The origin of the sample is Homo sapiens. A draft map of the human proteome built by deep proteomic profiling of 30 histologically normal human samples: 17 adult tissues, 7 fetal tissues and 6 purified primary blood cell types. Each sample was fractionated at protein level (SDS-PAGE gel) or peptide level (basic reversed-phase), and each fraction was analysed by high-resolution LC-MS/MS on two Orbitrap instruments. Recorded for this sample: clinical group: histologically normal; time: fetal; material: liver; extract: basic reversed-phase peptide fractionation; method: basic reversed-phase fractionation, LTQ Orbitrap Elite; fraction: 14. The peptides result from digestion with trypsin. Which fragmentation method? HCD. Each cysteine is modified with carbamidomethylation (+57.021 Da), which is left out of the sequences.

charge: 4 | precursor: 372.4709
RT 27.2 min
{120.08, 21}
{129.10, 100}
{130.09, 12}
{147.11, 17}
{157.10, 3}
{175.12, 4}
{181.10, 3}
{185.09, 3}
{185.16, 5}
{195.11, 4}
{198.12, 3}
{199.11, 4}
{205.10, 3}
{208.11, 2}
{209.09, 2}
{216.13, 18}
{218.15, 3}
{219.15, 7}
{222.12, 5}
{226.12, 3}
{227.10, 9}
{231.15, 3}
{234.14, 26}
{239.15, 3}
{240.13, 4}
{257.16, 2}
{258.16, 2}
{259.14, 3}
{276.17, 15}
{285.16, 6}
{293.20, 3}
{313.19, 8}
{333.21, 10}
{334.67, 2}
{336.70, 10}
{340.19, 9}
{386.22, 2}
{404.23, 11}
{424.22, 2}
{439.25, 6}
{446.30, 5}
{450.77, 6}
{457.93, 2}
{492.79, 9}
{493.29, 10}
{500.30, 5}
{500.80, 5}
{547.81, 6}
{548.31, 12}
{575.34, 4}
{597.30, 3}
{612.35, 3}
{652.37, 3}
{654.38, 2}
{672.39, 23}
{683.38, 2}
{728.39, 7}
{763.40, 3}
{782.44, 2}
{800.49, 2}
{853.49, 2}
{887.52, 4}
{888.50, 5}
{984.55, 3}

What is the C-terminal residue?
Lysine (K)

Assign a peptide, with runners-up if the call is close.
{"VFKQPSKPEIVSK": "99%"}

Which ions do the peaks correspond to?
| m/z | ion |
|---|---|
| 120.08 | immonium F |
| 129.10 | y1-18 |
| 130.09 | y1-17 |
| 147.11 | y1 |
| 216.13 | y2-18 |
| 219.15 | a2 |
| 234.14 | y2 |
| 313.19 | int. PSK |
| 333.21 | y3 |
| 336.70 | y6^2+ |
| 340.19 | int. PEI |
| 404.23 | int. FKQ |
| 439.25 | int. PEIV |
| 446.30 | y4 |
| 492.79 | y9^2+ |
| 493.29 | y9^2+ isotope |
| 547.81 | y10-18^2+ |
| 548.31 | y10-17^2+ |
| 575.34 | y5 |
| 652.37 | int. PSKPEI |
| 654.38 | y6-18 |
| 672.39 | y6 |
| 800.49 | y7 |
| 887.52 | y8 |

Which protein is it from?
CD166 antigen (ALCAM, Q13740), residues 130 to 142.

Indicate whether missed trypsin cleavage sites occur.
1, after K3.

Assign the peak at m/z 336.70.
m/z 336.70 is identified as y6^2+, representing the last 6 residues (PEIVSK), charge 2+.